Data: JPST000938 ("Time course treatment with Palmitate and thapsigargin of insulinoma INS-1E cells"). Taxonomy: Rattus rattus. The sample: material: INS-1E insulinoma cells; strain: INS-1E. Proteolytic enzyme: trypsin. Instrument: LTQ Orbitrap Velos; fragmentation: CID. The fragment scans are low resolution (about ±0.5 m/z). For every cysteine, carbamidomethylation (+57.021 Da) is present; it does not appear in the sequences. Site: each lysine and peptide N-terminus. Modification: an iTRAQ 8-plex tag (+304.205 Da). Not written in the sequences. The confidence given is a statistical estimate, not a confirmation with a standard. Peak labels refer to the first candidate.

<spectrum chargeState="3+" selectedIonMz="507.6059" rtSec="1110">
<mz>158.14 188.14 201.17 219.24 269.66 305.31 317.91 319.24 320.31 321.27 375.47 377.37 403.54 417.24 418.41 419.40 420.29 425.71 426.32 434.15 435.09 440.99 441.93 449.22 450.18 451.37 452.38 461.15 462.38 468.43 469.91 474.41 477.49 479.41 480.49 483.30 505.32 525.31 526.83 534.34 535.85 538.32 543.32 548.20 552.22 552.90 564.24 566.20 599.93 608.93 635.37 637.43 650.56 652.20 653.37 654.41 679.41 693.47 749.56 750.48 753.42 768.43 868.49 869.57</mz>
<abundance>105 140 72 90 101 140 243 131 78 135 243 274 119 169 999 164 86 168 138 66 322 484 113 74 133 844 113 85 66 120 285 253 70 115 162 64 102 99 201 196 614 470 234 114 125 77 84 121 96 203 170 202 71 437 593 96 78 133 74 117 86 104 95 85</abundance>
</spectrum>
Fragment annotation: b4^2 = 377.37, b1 = 418.41, b1 13C = 419.40, y1-NH3 = 434.15, y5^2 or b5^2 = 435.09, y1 = 451.37, y1 13C = 452.38, a2 = 477.49, b6-H2O^2 = 483.30, b2 = 505.32, b7^2 = 535.85, y2 = 538.32, y7^2 = 552.22, b3 = 652.20, y3 = 653.37, y3 13C = 654.41, b4 = 753.42, y4 = 768.43, b5 = 868.49
Interpretation: LSM[+15.9949]TDDSK (99%)
Modifications: oxidation on M3
Calculated monoisotopic mass: 1519.8013 Da
Precursor error: -3.6 ppm
Matched intensity: 47%
Bonds covered: 7 of 7
Neutral mass: 1519.796 Da